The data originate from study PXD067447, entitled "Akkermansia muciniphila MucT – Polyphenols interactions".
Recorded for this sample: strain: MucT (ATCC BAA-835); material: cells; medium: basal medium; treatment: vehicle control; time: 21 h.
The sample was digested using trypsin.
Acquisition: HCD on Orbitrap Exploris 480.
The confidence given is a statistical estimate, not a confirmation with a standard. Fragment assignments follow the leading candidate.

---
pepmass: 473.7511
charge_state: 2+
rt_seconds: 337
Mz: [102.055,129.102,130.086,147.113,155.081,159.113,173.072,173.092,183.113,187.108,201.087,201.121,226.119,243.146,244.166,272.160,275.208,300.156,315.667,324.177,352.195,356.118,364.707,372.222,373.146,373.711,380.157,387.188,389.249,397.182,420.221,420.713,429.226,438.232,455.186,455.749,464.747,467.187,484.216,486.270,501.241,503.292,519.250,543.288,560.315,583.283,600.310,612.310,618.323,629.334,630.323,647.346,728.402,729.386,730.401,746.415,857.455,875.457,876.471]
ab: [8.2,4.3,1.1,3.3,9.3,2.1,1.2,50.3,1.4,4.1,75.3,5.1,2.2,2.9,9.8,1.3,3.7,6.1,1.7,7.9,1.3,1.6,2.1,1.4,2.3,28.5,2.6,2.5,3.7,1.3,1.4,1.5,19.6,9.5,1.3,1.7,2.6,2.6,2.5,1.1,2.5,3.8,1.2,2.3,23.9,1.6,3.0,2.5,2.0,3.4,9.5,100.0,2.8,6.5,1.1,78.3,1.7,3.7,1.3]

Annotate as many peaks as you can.
647.346 y6 | 746.415 y7 | 201.087 b2 | 173.092 a2 | 373.711 y7++ | 560.315 y5 | 429.226 y8-H2O++ | 630.323 y6-NH3 | 438.232 y8++ | 102.055 immonium E | 324.177 y6++ | 729.386 y7-NH3 | 300.156 b3 | 129.102 y1-H2O | 187.108 internal VS | 503.292 y4 | 275.208 y2 | 389.249 y3 | 875.457 y8 | 629.334 y6-H2O | 147.113 y1 | 243.146 internal NK | 728.402 y7-H2O | 464.747 p-H2O++ | 387.188 b4 | 543.288 y5-NH3 | 373.146 internal SGNN | 364.707 y7-H2O++ | 159.113 internal VS-CO | 857.455 y8-H2O | 315.667 y6-NH3++ | 372.222 y3-NH3 | 272.160 a3 | 130.086 y1-NH3 | 486.270 y4-NH3

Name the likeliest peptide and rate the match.
#1 AEVSGNNKK	99%

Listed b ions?
b2, b3 and b4.

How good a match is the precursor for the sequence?
The expected m/z is 473.7513, making the error -0.3 ppm.